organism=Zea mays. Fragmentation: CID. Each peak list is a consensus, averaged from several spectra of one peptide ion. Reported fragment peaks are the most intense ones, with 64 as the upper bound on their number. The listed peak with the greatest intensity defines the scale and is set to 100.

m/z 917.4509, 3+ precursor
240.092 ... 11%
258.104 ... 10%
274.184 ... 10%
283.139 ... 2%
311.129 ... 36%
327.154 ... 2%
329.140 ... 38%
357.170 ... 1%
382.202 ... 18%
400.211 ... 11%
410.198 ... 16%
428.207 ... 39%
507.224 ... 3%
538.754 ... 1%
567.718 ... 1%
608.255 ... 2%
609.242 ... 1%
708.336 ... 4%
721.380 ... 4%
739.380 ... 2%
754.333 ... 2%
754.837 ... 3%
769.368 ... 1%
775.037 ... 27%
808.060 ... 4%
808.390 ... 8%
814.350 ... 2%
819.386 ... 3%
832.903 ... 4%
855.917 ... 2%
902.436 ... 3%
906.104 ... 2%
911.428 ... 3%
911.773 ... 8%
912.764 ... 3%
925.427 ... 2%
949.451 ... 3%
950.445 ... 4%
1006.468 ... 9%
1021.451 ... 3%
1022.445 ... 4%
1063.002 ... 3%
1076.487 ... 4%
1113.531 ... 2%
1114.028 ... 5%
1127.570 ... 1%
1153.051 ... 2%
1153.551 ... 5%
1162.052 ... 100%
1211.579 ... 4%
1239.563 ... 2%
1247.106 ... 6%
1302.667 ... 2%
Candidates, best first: {"EQAVPTIDADEAHALLSSGHGYVDVR": "high"}
Mods: none | Chemical formula: C118H184N34O42 | Calculated mass: 2749.3307 Da
Ions assigned:
274.184	y2
902.436	y8
1076.487	y10
538.754	y10++
1302.667	y12
855.917	y16++
1006.468	y19++
1063.002	y20++
1113.531	y21++
1162.052	y22++
1211.579	y23++
808.060	y23+++
1247.106	y24++
258.104	b2
329.140	b3
428.207	b4
739.380	b7
1153.051	y22-H2O++
1153.551	y22-NH3++
240.092	b2-H2O
311.129	b3-H2O
410.198	b4-H2O
721.380	b7-H2O
1022.445	b10-H2O
400.211	a4
911.428	precursor-H2O+++
911.773	precursor-NH3+++
808.390	y23+++ isotope
1114.028	y21++ isotope